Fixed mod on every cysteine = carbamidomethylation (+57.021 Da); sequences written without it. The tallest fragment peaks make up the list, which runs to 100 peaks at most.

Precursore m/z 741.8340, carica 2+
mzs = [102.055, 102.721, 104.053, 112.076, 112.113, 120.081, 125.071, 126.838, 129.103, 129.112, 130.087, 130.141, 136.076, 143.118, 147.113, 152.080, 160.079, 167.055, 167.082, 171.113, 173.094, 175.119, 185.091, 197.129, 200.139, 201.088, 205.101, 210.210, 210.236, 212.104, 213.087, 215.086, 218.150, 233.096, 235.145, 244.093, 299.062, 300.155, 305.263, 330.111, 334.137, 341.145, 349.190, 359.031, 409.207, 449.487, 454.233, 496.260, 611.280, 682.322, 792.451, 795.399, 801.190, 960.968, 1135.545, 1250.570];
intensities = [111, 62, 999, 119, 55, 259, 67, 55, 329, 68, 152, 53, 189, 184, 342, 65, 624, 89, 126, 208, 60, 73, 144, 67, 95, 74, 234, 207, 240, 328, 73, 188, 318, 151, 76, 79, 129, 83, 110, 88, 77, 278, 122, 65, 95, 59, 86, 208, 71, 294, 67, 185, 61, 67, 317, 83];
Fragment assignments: immonium E 102.055, immonium M 104.053, immonium F 120.081, y(1)-H2O 129.103, y(1)-NH3 130.087, y(1) 147.113, internal DP-CO 185.091, y(2)-H2O 200.139, a(2) 205.101, internal PN 212.104, internal DP 213.087, b(2)-H2O 215.086, y(2) 218.150, b(2) 233.096, internal NE 244.093, internal IAD 300.155, b(3)-H2O 330.111, internal ADF 334.137, internal PNE 341.145, y(3) 349.190, internal PNEI 454.233, y(4) 496.260, y(5) 611.280, y(6) 682.322, y(7) 795.399, y(10) 1135.545, y(11) 1250.570
Best candidate: MTDPNEIADFMAK
Confidence: 0.99
Modified residues: none
Elemental formula: C63H99N15O22S2
Calculated mass: 1481.6531 Da
Mass error: +0.3 ppm
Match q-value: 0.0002
Taxon: Cupriavidus necator
Order taken from the database: M1-T2, P4-E6

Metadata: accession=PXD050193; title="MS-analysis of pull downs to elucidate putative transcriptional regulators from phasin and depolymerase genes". Biological source: Cupriavidus necator H16. Sample conditions: strain: Re2058/pCB113 (derived from H16); material: promoter pull-down eluate from crude protein extract; medium: mineral salts medium with canola oil and urea; treatment: promoter DNA pull-down. The sample was digested using trypsin. The experiment used Q Exactive HF as its mass spectrometer. Fragment peaks have been charge-reduced to 1+ wherever their charge could be determined.